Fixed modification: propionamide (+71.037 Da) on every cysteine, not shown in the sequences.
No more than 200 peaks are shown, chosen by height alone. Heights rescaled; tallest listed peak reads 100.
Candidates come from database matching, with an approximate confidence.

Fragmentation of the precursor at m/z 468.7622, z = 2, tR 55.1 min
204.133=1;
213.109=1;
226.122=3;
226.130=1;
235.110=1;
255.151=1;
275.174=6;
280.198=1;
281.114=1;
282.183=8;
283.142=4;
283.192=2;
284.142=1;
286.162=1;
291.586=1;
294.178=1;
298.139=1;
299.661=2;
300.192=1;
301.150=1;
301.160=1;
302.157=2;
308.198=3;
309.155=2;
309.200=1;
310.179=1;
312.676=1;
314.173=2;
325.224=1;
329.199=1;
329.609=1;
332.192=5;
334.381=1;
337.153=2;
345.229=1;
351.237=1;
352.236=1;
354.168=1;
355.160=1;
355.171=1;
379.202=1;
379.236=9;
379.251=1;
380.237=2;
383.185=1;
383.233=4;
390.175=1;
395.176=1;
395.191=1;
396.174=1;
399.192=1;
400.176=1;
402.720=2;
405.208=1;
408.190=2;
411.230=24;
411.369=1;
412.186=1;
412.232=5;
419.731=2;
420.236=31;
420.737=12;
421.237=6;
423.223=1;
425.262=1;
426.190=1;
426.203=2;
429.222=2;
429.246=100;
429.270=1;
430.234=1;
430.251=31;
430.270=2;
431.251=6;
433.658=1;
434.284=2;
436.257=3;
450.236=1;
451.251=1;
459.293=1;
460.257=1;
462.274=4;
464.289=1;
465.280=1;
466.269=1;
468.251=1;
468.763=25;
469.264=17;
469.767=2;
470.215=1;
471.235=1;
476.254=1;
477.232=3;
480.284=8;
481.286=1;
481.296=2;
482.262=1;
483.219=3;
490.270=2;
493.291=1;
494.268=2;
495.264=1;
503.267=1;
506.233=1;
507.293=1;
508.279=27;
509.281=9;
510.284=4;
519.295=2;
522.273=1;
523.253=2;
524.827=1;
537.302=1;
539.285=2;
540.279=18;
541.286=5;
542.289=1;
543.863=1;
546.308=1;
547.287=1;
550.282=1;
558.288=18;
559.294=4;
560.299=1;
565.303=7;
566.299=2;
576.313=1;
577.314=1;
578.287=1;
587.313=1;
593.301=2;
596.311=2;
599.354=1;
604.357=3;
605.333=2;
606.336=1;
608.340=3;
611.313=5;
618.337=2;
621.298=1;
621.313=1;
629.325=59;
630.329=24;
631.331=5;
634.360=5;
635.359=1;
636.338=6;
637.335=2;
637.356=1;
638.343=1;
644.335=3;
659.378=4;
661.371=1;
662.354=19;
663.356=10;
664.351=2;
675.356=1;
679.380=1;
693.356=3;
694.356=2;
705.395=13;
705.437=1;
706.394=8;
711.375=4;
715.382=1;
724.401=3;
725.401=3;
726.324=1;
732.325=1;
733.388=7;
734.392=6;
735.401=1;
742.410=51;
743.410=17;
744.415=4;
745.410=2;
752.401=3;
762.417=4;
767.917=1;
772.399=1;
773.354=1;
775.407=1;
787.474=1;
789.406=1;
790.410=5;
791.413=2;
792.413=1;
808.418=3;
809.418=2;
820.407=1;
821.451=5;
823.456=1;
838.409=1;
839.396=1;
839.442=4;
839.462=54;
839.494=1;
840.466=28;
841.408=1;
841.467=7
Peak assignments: internal APL at 282.18 | internal GQP at 283.14 | internal GQP isotope at 284.14 | b3 at 298.14 | b4 at 395.19 | y8-H2O++ at 411.23 | y8++ at 420.24 | y8++ isotope at 420.74 | y8++ 2nd isotope at 421.24 | y4 at 429.25 | y4 isotope at 430.25 | y4 2nd isotope at 431.25 | precursor++ at 468.76 | precursor++ isotope at 469.26 | precursor++ 2nd isotope at 469.77 | a5 at 480.28 | a5 isotope at 481.29 | b5-H2O at 490.27 | b5 at 508.28 | b5 isotope at 509.28 | b5 2nd isotope at 510.28 | a6 at 537.30 | b6-H2O at 547.29 | b6 at 565.30 | b7-H2O at 675.36 | b7 at 693.36 | b7 isotope at 694.36 | a8 at 762.42 | b8-H2O at 772.40 | b8 at 790.41 | b8 isotope at 791.41 | b8 2nd isotope at 792.41 | y8-H2O at 821.45 | y8 at 839.46 | y8 isotope at 840.47 | y8 2nd isotope at 841.47
Matches:
1. PEAPLGQPK | good, 85%
PTMs: none | Molecular formula: C42H69N11O13 | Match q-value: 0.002 | From protein: Arf-GAP with Rho-GAP domain, ANK repeat and PH domain-containing protein 2 (ARAP2, Q8WZ64) | Protein positions: 1641-1649 | Species: Homo sapiens | Peptide ends: one end was not made by the enzyme

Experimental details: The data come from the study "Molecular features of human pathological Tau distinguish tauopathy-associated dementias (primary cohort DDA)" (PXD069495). The sample was taken from Homo sapiens. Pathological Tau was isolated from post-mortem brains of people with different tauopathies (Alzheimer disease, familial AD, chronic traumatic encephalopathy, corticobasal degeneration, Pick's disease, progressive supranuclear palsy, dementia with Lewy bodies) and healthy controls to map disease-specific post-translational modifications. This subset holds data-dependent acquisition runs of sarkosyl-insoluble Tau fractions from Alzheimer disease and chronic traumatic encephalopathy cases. The sample: material: cerebral cortex; clinical group: chronic traumatic encephalopathy; extract: sarkosyl-insoluble fraction. Peptides were generated by digestion with trypsin. Source instrument: timsTOF Pro.